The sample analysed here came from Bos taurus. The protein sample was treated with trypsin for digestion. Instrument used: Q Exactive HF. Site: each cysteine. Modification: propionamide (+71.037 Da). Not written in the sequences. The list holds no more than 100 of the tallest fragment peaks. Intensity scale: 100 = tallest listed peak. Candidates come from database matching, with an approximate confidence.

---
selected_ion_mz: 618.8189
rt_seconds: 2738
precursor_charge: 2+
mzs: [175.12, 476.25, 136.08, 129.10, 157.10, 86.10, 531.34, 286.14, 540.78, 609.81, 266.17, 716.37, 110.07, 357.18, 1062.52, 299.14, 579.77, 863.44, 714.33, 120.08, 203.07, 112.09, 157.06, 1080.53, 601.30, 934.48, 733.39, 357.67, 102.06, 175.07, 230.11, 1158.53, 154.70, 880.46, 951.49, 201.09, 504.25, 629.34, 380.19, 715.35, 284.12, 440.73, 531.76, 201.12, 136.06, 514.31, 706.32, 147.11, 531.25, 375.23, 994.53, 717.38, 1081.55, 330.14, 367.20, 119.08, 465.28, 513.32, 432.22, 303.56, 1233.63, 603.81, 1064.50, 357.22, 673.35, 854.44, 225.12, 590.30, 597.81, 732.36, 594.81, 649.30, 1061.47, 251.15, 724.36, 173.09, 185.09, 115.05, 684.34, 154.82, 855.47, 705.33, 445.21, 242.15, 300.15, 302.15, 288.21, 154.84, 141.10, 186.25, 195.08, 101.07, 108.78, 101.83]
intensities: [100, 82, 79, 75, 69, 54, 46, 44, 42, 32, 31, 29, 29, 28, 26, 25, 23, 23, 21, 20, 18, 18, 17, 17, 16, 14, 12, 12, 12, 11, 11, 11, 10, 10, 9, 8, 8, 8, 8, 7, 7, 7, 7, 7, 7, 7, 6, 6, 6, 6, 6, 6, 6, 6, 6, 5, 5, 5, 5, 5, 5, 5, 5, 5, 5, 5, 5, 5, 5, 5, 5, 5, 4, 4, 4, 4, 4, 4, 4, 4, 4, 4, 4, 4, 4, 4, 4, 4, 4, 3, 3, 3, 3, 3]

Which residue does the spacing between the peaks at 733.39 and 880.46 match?
Subtraction gives 147.07, which matches the residue mass of phenylalanine (F) (147.07).

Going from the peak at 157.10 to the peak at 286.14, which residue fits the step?
The residue matching the gap of 129.04 is glutamate (E), residue mass 129.04.

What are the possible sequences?
GVEAFSDSLRR 98%

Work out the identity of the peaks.
86.10 imm(L/I), 102.06 imm(E), 112.09 imm(R-NH3), 120.08 imm(F), 129.10 a2, 157.10 b2, 173.09 EA-CO internal, 175.07 SD-CO internal, 175.12 y1, 201.09 EA internal, 201.12 SL internal, 203.07 SD internal, 286.14 b3, 357.18 b4, 357.22 SLR internal, 367.20 y6++, 432.22 y7-NH3++, 440.73 y7++, 476.25 y8++, 504.25 b5, 513.32 y4-H2O, 514.31 y4-NH3, 531.34 y4, 531.76 b10++, 540.78 y9++, 590.30 y10++, 609.81 p-H2O++, 629.34 y5-NH3, 716.37 y6-NH3, 733.39 y6, 863.44 y7-NH3, 880.46 y7, 934.48 y8-NH3, 951.49 y8, 1062.52 b10, 1080.53 y9

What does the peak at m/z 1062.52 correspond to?
At m/z 1062.52: b10, corresponding to the first 10 residues (GVEAFSDSLR), charge 1+.

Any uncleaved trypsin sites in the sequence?
Missed sites: 1, after R10.